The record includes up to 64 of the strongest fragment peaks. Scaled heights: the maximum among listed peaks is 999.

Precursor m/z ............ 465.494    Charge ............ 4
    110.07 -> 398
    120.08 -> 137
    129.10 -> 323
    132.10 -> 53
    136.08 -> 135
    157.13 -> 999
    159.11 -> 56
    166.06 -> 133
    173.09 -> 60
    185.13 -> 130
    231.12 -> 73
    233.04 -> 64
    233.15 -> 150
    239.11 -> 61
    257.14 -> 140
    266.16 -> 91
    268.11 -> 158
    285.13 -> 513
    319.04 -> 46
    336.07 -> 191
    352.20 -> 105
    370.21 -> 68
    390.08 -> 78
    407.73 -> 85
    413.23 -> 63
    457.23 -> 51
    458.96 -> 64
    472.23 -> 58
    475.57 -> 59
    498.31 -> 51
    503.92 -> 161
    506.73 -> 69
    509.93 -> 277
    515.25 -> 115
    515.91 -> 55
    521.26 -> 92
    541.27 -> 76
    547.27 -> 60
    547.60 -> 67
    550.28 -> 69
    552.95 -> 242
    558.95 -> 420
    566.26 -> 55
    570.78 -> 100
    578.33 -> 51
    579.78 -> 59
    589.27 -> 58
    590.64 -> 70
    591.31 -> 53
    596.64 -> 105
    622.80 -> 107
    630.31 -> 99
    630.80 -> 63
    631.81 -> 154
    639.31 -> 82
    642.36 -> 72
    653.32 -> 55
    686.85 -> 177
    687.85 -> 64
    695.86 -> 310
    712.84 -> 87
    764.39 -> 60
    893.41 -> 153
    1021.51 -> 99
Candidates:
  AIFHKYSGREGDKHTL	almost certain
Mods: none | Calculated monoisotopic mass: 1857.9486 Da | Share of listed intensity explained: 57% | Backbone bonds with an ion: 9 of 15 | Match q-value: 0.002 | From protein: Protein S100-A6 (S100A6, P06703) | Protein positions: 14-29 | Order not fixed by the main ion series: S7-K13
Ions assigned: y1 132.10, y2 233.15, y3 370.21, y10 2+ 550.28, y11 2+ 631.81, y12 2+ 695.86, y13 2+ 764.39, y13 3+ 509.93, y14 3+ 558.95, y15 3+ 596.64, b2 185.13, y3-H2O 352.20, y10-H2O 2+ 541.27, y11-H2O 2+ 622.80, y12-H2O 2+ 686.85, a2 157.13, internal HT 239.11, internal FH-CO 257.14, internal HK 266.16, internal FH 285.13, internal FHK 413.23, H immonium 110.07, F immonium 120.08, Y immonium 136.08

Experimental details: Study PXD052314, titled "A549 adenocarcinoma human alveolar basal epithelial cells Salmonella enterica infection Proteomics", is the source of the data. Organisms in this study: Escherichia coli and Homo sapiens. Recorded for this sample: strain: A549; material: cells. No protease digestion was performed before the peptides were measured. MS2 spectra: HCD, acquired on Orbitrap Exploris 480.